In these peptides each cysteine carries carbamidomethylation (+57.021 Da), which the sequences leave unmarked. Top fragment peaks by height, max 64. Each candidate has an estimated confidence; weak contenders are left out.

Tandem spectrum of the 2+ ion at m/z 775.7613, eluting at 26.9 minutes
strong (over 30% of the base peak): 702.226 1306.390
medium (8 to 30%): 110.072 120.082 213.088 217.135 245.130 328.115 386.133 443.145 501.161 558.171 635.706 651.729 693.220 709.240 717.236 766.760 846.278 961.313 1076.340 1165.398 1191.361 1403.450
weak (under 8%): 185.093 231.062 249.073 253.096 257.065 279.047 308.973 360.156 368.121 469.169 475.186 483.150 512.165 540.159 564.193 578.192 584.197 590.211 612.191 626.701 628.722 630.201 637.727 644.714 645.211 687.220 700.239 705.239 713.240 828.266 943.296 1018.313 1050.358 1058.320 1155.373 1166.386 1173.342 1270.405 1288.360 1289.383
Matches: {"FPDDDDESEDHDD": 0.99}
Theoretical neutral mass: 1549.4965 Da
Mass error: +7.5 ppm
Matched intensity: 87%
Backbone bonds with an ion: 12 of 12
Protein: Osteomodulin (OMD, Q99983)
Observed mass: 1549.508 Da
Order not shown by the fragments: none
Fragment ions:
ion	m/z
imm H	110.072
imm F	120.082
int PD-CO	185.093
int PD	213.088
a2	217.135
y2-H2O	231.062
b2	245.130
y2	249.073
int DH	253.096
int PDD	328.115
b3	360.156
y3-H2O	368.121
y3	386.133
int PDDD	443.145
int SEDH	469.169
b4	475.186
y4-H2O	483.150
y4	501.161
int PDDDD	558.171
b5	590.211
y5-H2O	612.191
y5	630.201
b11 2+	651.729
b6-H2O	687.220
y12-H2O 2+	693.220
b12-H2O 2+	700.239
y12 2+	702.226
b6	705.239
b12 2+	709.240
y6	717.236
prec-H2O 2+	766.760
y7-H2O	828.266
y7	846.278
y8-H2O	943.296
y8	961.313
b9	1050.358
y9-H2O	1058.320
y9	1076.340
b10	1165.398
y10-H2O	1173.342
y10	1191.361
y11	1306.390
y12	1403.450

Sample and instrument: The sample originates from Homo sapiens. The spectra were recorded with HCD fragmentation.